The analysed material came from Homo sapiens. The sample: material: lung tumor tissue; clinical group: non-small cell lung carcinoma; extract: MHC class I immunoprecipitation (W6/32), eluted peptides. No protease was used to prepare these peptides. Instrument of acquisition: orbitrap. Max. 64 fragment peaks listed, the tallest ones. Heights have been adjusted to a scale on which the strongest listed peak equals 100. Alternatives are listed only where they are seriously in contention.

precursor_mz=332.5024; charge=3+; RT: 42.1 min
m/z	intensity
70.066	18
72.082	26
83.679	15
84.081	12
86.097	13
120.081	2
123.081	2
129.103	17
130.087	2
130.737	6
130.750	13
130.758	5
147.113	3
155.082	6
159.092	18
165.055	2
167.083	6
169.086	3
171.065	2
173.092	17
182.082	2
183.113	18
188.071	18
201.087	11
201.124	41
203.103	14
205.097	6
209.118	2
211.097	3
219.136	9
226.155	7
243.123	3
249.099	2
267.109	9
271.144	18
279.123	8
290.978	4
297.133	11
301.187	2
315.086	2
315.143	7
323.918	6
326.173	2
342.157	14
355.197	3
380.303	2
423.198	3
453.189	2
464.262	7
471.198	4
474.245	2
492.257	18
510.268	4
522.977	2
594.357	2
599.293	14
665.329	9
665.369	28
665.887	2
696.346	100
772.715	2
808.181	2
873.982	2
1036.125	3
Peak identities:
y1: 205.10
y2: 342.16
y3: 471.20
y4: 599.29
y5: 696.35
b2: 201.09
y3-H2O: 453.19
a2: 173.09
EVP internal: 326.17
PKE internal: 355.20
PKEH internal: 492.26
Imm-P: 70.07
Imm-V: 72.08
Imm-K-NH3: 84.08
Imm-W: 159.09
Best candidate: AEVPKEHW
Probability correct: 99%
Mods: none; Calculated mass: 994.4872 Da; Error: -1.9 ppm; Intensity explained: 43%; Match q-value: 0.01; Protein match: Diamine acetyltransferase 1 (SAT1, P21673); Residues whose order the peaks leave open: A1-E2